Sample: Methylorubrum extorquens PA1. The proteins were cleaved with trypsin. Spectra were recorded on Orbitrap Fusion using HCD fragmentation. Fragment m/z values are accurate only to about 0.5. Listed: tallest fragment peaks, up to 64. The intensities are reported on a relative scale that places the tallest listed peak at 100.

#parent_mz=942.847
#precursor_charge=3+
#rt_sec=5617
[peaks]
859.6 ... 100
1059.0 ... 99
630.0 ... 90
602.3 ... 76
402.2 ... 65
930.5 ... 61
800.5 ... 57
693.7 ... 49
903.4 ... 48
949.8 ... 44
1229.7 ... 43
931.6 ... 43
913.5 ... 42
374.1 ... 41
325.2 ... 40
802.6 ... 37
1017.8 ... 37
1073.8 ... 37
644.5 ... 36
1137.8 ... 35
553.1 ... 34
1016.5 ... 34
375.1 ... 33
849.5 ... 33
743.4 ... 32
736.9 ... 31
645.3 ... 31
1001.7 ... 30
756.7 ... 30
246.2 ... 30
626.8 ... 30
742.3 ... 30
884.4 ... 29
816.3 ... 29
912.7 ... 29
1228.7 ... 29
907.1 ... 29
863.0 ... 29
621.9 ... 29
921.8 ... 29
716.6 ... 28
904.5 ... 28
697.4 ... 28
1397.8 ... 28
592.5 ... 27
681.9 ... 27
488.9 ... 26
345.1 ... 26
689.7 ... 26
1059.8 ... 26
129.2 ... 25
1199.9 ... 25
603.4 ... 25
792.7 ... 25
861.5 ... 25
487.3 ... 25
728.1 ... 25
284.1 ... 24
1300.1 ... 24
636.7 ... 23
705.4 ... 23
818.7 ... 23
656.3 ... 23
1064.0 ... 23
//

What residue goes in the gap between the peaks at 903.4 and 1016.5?
Gap 113.1: leucine or isoleucine (L/I), residue mass 113.1.

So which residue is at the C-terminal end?
Arginine, symbol R.

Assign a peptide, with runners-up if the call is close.
  NAYRDIAVLNAGAGLVVAGAAGSLAEGVAR, 99%

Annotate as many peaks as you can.
246.2 is y2, 345.1 is y3, 402.2 is y4, 602.3 is y6, 603.4 is y6 13C, 630.0 is b12²⁺, 697.4 is y7-H2O, 705.4 is a6, 859.6 is y9, 903.4 is b8, 904.5 is b8 13C, 913.5 is b19²⁺, 930.5 is y10, 931.6 is y10 13C, 1001.7 is y11, 1016.5 is b9, 1228.7 is y14

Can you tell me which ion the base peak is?
The ion at m/z 859.6 is y9, corresponding to the last 9 residues (GSLAEGVAR), charge 1+.

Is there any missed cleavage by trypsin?
The chain stayed uncut after R4, which makes 1.